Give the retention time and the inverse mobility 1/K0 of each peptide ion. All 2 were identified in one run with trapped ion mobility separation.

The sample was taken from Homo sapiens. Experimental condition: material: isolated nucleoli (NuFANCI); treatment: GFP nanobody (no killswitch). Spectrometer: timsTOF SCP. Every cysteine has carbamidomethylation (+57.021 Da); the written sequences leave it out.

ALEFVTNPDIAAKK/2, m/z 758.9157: 33.2 min, 1/K0 1.041
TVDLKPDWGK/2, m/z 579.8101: 27.3 min, 1/K0 0.931